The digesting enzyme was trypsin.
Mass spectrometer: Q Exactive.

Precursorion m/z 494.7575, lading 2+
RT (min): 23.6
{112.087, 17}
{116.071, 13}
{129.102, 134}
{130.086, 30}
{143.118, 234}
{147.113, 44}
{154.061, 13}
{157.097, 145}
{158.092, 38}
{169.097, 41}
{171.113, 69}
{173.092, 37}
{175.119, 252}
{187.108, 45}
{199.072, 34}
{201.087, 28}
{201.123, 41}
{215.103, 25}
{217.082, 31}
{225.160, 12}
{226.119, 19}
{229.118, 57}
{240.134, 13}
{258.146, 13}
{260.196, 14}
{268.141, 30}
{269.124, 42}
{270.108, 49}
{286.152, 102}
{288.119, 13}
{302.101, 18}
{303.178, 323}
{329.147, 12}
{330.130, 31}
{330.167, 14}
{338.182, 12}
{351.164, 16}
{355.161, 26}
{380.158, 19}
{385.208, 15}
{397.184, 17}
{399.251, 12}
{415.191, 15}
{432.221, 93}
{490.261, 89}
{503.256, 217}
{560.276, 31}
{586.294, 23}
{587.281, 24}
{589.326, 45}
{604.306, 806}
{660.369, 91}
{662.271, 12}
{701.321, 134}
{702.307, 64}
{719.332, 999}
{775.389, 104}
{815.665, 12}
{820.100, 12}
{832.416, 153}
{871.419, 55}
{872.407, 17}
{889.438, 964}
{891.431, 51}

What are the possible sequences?
1. VGIDTAEQR - 99%

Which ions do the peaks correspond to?
112.09 = imm(R-NH3) | 129.10 = a2+ | 143.12 = int. GI-CO | 157.10 = b2+ | 158.09 = y1-NH3+ | 171.11 = int. GI | 173.09 = int. TA | 175.12 = y1+ | 199.07 = int. DT-H2O | 201.09 = int. AE | 201.12 = int. ID-CO | 217.08 = int. DT | 229.12 = int. ID | 270.11 = int. DTA-H2O | 286.15 = y2-NH3+ | 288.12 = int. DTA | 303.18 = y2+ | 329.15 = int. AEQ | 330.17 = int. IDT | 351.16 = y6-H2O++ | 385.21 = b4+ | 415.19 = y3-NH3+ | 432.22 = y3+ | 503.26 = y4+ | 586.29 = y5-H2O+ | 587.28 = y5-NH3+ | 604.31 = y5+ | 701.32 = y6-H2O+ | 702.31 = y6-NH3+ | 719.33 = y6+ | 832.42 = y7+ | 871.42 = y8-H2O+ | 872.41 = y8-NH3+ | 889.44 = y8+

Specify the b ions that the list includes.
b2 and b4.

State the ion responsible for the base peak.
The ion y6+ gives the peak at m/z 719.332; it corresponds to the last 6 residues (DTAEQR), charge 1+.